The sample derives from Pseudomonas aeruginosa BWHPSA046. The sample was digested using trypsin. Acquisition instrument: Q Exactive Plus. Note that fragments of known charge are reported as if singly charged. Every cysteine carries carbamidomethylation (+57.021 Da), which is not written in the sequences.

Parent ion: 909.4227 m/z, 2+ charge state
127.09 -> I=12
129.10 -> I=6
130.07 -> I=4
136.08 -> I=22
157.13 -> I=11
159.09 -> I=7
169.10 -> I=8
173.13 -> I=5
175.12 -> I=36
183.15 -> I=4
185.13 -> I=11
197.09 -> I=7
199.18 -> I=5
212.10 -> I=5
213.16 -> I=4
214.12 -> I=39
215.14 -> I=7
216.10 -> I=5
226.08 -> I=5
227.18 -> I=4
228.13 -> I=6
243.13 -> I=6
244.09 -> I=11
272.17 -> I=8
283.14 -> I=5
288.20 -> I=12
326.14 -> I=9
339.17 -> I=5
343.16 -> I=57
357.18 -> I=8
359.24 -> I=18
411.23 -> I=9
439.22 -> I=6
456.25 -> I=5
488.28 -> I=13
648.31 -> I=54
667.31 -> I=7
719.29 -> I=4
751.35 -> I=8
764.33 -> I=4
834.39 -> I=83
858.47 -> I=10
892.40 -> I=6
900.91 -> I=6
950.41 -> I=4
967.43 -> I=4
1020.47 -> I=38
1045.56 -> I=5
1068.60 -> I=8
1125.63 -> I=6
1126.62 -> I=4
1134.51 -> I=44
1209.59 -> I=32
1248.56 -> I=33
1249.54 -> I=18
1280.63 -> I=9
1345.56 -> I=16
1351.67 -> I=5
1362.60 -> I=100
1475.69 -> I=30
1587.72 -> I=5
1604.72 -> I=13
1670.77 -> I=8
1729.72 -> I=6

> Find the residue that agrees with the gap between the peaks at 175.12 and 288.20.
A difference of 113.08 is observed; it matches leucine or isoleucine (L/I), residue mass 113.08.

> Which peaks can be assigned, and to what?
[(157.13, "int. AI-CO"), (159.09, "imm(W)"), (175.12, "y1"), (185.13, "int. AI"), (197.09, "b2-NH3"), (214.12, "b2"), (215.14, "int. EL-CO"), (216.10, "int. NE-CO"), (226.08, "int. NE-H2O"), (228.13, "int. LN"), (243.13, "int. EL"), (244.09, "int. NE"), (288.20, "y2"), (326.14, "b3-NH3"), (339.17, "int. NEL-H2O"), (343.16, "b3"), (357.18, "int. NEL"), (359.24, "y3"), (439.22, "b4-NH3"), (456.25, "b4"), (488.28, "y4"), (648.31, "y5"), (667.31, "b6-NH3"), (834.39, "y6"), (900.91, "parent-NH3 2+"), (967.43, "b8-NH3"), (1020.47, "y7"), (1134.51, "y8"), (1248.56, "y9"), (1362.60, "y10"), (1475.69, "y11"), (1604.72, "y12")]

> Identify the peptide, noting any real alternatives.
VNELNNNWWCEAIR - firm

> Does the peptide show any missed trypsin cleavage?
None.

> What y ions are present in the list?
y1, y2, y3, y4, y5, y6, y7, y8, y9, y10, y11 and y12.

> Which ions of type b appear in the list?
b2, b3 and b4.

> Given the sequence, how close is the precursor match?
The theoretical m/z is 909.4230, which gives an error of -0.4 ppm.